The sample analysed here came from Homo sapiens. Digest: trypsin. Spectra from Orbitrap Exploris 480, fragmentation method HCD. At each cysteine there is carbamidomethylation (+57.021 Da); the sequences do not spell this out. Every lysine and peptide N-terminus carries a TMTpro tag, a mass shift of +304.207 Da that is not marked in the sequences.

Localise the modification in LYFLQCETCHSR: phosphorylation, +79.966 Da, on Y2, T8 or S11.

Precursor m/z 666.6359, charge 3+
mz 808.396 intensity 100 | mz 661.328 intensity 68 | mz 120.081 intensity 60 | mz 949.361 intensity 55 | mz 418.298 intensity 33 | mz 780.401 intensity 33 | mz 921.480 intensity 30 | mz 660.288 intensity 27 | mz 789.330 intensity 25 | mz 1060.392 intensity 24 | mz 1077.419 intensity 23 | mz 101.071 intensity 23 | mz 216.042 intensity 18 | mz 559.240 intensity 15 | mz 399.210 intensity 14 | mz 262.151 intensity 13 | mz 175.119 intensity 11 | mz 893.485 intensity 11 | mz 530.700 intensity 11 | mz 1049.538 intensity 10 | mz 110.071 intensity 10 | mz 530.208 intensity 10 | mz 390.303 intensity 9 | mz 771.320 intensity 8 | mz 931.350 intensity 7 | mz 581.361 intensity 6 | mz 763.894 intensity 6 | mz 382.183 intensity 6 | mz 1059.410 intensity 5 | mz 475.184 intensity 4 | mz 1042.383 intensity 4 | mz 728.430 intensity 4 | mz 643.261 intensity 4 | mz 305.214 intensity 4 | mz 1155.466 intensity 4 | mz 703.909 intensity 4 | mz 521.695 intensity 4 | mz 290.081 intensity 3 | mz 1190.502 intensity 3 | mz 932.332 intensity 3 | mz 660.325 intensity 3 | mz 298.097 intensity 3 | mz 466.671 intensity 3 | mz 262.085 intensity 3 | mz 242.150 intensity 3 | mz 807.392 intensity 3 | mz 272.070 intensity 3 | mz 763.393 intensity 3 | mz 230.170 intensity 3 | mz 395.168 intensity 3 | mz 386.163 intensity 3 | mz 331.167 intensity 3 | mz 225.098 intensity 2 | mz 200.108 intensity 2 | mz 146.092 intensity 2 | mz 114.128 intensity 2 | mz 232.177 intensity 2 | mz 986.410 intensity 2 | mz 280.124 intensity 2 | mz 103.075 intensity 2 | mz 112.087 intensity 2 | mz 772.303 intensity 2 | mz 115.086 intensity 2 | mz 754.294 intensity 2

The site turns out to be Y2: LY[Phospho]FLQCETCHSR. A modification at Y2 accounts for b2 at 661.328, b3 at 808.396 and y7 at 949.361, whereas one at T8 does not. Ion evidence (b2 at 661.328, b3 at 808.396 and y7 at 949.361) fits Y2, not S11.

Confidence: 0.99
Peak assignments: 101.071 imm. Q, 110.071 imm. H, 112.087 imm. R-NH3, 120.081 imm. F, 175.119 y1, 200.108 y3++, 216.042 imm. Y(ph), 225.098 internal HS, 242.150 internal LQ, 262.085 internal TC, 262.151 y2, 272.070 internal CE-H2O, 280.124 y4++, 290.081 internal CE, 298.097 internal CH, 305.214 whole tag, 382.183 y3-NH3, 386.163 y6-H2O++, 390.303 a1, 395.168 y6++, 399.210 y3, 418.298 b1, 466.671 y7-NH3++, 475.184 y7++, 530.208 y8-H2O++, 530.700 y8-NH3++, 559.240 y4, 643.261 y5-NH3, 660.288 y5, 661.328 b2, 771.320 y6-H2O, 772.303 y6-NH3, 780.401 a3, 789.330 y6, 808.396 b3, 893.485 a4, 921.480 b4, 931.350 y7-H2O, 932.332 y7-NH3, 949.361 y7, 1049.538 b5, 1059.410 y8-H2O, 1060.392 y8-NH3, 1077.419 y8, 1190.502 y9